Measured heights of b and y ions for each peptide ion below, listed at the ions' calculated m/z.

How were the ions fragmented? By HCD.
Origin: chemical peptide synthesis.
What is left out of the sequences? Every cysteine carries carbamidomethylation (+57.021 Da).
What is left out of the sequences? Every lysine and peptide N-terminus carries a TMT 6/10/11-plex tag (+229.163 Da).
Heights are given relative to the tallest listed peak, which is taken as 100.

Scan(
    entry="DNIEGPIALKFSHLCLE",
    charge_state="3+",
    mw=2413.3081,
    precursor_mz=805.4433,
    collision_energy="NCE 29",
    productMz=[261.1445, 345.1971, 421.1751, 459.2401, 534.2592, 572.3242, 688.3839, 701.3668, 723.9025, 755.4557, 758.3882, 828.9899, 857.4816, 872.5059, 905.4186, 941.0353, 968.5250, 997.5774, 1039.5621, 1262.6765],
    I=[11, 11, 22, 6, 11, 11, 50, 28, 11, 89, 50, 50, 17, 100, 11, 61, 11, 28, 11, 6],
    annotation=["y2", "b1", "y3", "b2", "y4", "b3", "y9 2+", "b4", "y10 2+", "b10 2+", "b5", "b11 2+", "y13 2+", "b12 2+", "y7", "b13 2+", "b7", "b14 2+", "b8", "y8"]
)

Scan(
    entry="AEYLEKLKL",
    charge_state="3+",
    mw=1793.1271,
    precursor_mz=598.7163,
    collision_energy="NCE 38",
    productMz=[301.2073, 430.2499, 480.3545, 489.3598, 544.8758, 593.3132, 596.8525, 601.4178, 602.4438, 653.3946, 682.9495, 706.3973, 747.4708, 835.4399, 959.7018, 1088.7444],
    I=[74, 100, 100, 84, 43, 71, 81, 47, 68, 54, 99, 50, 70, 53, 15, 12],
    annotation=["b1", "b2", "y4 2+", "y2", "y5 2+", "b3", "b6 2+", "y6 2+", "y3", "b7 2+", "y7 2+", "b4", "y8 2+", "b5", "y4", "y5"]
)

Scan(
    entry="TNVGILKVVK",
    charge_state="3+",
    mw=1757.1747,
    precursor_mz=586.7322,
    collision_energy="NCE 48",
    productMz=[331.2179, 376.2757, 445.2608, 466.3389, 475.3441, 522.8809, 544.3292, 574.4125, 592.8920, 601.3507, 607.9337, 642.4262, 657.4679, 691.9604, 714.4348, 827.5188, 931.6705, 1044.7545, 1214.8601],
    I=[51, 100, 88, 10, 60, 9, 32, 39, 23, 82, 8, 9, 2, 3, 45, 22, 6, 4, 2],
    annotation=["b1", "y1", "b2", "y4 2+", "y2", "y5 2+", "b3", "y3", "b7 2+", "b4", "y7 2+", "b8 2+", "y8 2+", "b9 2+", "b5", "b6", "y4", "y5", "y7"]
)

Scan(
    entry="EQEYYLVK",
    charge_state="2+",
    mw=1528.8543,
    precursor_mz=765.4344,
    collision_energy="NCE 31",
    productMz=[359.2128, 376.2757, 475.3441, 487.2714, 588.4282, 616.3140, 751.4915, 779.3773, 914.5549, 942.4406, 1043.5974, 1055.5247, 1154.5931, 1171.6560],
    I=[52, 100, 50, 30, 40, 58, 42, 54, 48, 52, 25, 65, 68, 37],
    annotation=["b1", "y1", "y2", "b2", "y3", "b3", "y4", "b4", "y5", "b5", "y6", "b6", "b7", "y7"]
)

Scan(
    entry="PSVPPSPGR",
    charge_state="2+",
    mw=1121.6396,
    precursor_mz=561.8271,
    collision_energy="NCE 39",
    productMz=[175.1190, 232.1404, 329.1932, 414.2550, 416.2252, 513.3234, 610.3307, 709.3992, 794.4610, 796.4312],
    I=[51, 4, 17, 53, 4, 100, 91, 9, 24, 14],
    annotation=["y1", "y2", "y3", "b2", "y4", "b3", "y6", "y7", "b6", "y8"]
)

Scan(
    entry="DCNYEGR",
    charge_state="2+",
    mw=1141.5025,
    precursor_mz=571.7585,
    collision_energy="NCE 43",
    productMz=[175.1190, 232.1404, 345.1971, 361.1830, 505.2278, 524.2463, 619.2708, 638.2892, 782.3340, 798.3199, 911.3766],
    I=[66, 100, 52, 10, 42, 12, 95, 9, 21, 66, 9],
    annotation=["y1", "y2", "b1", "y3", "b2", "y4", "b3", "y5", "b4", "y6", "b5"]
)

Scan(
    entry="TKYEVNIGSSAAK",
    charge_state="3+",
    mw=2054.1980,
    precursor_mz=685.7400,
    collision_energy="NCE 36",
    productMz=[331.2179, 344.7415, 376.2757, 426.2732, 447.3128, 490.7945, 518.3500, 540.3287, 597.3502, 605.3820, 653.8922, 682.4030, 688.4758, 692.4140, 725.9189, 749.4355, 769.4349, 804.9535, 840.4720, 851.5391, 862.5195, 863.0010, 976.5625, 980.5817, 1075.6309, 1079.6501, 1193.6930],
    I=[2, 5, 21, 5, 22, 52, 15, 24, 100, 16, 19, 17, 2, 16, 8, 51, 5, 3, 2, 1, 8, 2, 8, 5, 3, 2, 4],
    annotation=["b1", "b2 2+", "y1", "b3 2+", "y2", "b4 2+", "y3", "b5 2+", "b6 2+", "y4", "b7 2+", "b8 2+", "b2", "y5", "b9 2+", "y6", "b10 2+", "b11 2+", "b12 2+", "b3", "y7", "y12 2+", "y8", "b4", "y9", "b5", "b6"]
)

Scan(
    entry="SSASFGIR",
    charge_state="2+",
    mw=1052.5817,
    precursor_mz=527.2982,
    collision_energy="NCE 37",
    productMz=[175.1190, 288.2030, 317.2022, 345.2245, 404.2343, 475.2714, 492.2929, 562.3034, 579.3250, 650.3621, 709.3718, 737.3940, 766.3933, 879.4774],
    I=[72, 2, 12, 4, 8, 21, 4, 47, 6, 30, 21, 21, 100, 24],
    annotation=["y1", "y2", "b1", "y3", "b2", "b3", "y4", "b4", "y5", "y6", "b5", "y7", "b6", "b7"]
)

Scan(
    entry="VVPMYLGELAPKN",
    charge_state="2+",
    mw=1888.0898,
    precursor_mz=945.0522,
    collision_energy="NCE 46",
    productMz=[329.2386, 428.3070, 490.3187, 525.3598, 587.3714, 656.4003, 658.4086, 771.4926, 819.4636, 932.5477, 989.5692, 1118.6117],
    I=[100, 41, 4, 2, 27, 8, 6, 2, 7, 2, 2, 2],
    annotation=["b1", "b2", "y2", "b3", "y3", "b4", "y4", "y5", "b5", "b6", "b7", "b8"]
)

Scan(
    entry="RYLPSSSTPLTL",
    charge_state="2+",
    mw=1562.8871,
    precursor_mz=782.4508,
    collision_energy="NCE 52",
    productMz=[132.1019, 233.1496, 386.2713, 467.2714, 510.7874, 549.3347, 662.4187, 759.4715, 846.5035, 933.5355, 1020.5676],
    I=[28, 42, 100, 23, 14, 29, 19, 3, 8, 7, 5],
    annotation=["y1", "y2", "b1", "b6 2+", "b7 2+", "b2", "b3", "b4", "b5", "b6", "b7"]
)

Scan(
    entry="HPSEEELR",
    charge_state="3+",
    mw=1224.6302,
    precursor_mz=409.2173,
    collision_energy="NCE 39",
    productMz=[175.1190, 184.1182, 232.6446, 276.1606, 288.2030, 367.2291, 417.2456, 546.2882, 551.3139, 675.3308, 680.3565, 762.3629, 859.4156],
    I=[41, 14, 2, 7, 45, 100, 13, 18, 2, 15, 2, 31, 3],
    annotation=["y1", "b1 2+", "b2 2+", "b3 2+", "y2", "b1", "y3", "y4", "b3", "y5", "b4", "y6", "y7"]
)

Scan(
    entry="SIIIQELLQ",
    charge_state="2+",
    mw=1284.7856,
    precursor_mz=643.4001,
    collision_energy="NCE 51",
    productMz=[147.0764, 260.1605, 317.2022, 430.2863, 543.3704, 656.4544, 784.5130, 913.5556],
    I=[25, 4, 38, 82, 100, 31, 11, 2],
    annotation=["y1", "y2", "b1", "b2", "b3", "b4", "b5", "b6"]
)

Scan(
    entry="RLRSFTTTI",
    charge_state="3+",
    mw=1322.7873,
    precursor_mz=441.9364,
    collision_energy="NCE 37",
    productMz=[132.1019, 193.6393, 233.1496, 328.2319, 371.7479, 386.2713, 445.2821, 469.7689, 495.8059, 499.3554, 546.3298, 596.8536],
    I=[100, 5, 41, 10, 6, 5, 18, 4, 35, 2, 35, 12],
    annotation=["y1", "b1 2+", "y2", "b3 2+", "b4 2+", "b1", "b5 2+", "y8 2+", "b6 2+", "b2", "b7 2+", "b8 2+"]
)